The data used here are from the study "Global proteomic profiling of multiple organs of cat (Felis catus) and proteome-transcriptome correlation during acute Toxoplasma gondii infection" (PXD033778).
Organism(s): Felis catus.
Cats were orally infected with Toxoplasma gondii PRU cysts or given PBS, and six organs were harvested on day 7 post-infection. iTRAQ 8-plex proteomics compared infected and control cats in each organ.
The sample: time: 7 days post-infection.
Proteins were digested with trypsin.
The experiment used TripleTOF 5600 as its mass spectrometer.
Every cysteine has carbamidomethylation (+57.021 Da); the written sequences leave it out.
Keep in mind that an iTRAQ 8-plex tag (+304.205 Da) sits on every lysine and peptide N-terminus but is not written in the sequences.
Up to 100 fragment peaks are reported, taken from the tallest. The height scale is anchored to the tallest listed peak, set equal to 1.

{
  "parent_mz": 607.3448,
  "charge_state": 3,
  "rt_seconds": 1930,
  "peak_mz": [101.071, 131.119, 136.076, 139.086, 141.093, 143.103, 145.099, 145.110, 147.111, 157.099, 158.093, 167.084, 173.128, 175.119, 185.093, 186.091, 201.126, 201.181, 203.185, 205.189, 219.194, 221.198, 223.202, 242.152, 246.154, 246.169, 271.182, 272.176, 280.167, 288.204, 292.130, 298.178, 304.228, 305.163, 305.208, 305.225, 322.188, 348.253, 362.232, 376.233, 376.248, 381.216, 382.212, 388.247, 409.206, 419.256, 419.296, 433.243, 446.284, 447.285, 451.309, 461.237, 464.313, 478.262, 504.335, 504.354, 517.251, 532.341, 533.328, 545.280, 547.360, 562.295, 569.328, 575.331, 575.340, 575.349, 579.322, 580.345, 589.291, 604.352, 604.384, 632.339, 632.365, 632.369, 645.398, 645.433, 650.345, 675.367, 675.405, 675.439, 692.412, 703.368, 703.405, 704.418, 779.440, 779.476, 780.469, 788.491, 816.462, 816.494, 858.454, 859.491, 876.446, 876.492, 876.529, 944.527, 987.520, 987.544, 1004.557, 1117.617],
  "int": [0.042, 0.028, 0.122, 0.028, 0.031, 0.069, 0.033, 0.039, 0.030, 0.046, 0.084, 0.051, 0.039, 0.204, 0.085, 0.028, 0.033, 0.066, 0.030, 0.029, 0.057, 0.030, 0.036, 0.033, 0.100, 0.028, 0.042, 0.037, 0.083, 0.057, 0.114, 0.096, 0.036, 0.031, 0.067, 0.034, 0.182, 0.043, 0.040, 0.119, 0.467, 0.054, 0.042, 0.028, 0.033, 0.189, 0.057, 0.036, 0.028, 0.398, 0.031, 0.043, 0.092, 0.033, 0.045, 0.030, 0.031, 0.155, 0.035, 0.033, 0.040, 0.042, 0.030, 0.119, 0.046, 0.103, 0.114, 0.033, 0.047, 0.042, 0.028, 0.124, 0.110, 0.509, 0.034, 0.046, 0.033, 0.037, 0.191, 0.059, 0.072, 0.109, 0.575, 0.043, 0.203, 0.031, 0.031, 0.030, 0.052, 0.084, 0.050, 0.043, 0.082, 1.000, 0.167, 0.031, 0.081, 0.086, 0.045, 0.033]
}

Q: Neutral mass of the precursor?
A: 1819.013 Da, calculated as (m/z − 1.00728) × 3.

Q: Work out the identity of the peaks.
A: 101.071 [imm. Q]; 136.076 [imm. Y]; 157.099 [int(PS-CO)]; 158.093 [y(1)-NH3]; 175.119 [y(1)]; 185.093 [int(PS)]; 242.152 [int(LQ)]; 271.182 [y(2)-NH3]; 280.167 [int(PSL-H2O)]; 288.204 [y(2)]; 292.130 [int(YQ)]; 298.178 [int(PSL)]; 348.253 [a(1)]; 376.248 [b(1)]; 381.216 [y(6)-H2O(2+)]; 419.296 [a(2)]; 447.285 [b(2)]; 461.237 [int(PSLY)]; 547.360 [a(3)]; 562.295 [y(4)-NH3]; 575.349 [b(3)]; 579.322 [y(4)]; 632.365 [b(4)]; 675.405 [a(5)]; 692.412 [y(5)]; 703.405 [b(5)]; 779.440 [y(6)]; 788.491 [a(6)]; 816.494 [b(6)]; 876.492 [y(7)]; 987.520 [y(8)-NH3]; 1004.557 [y(8)]; 1117.617 [y(9)]

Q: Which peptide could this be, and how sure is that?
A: AAQGALQPSLYQIR 0.99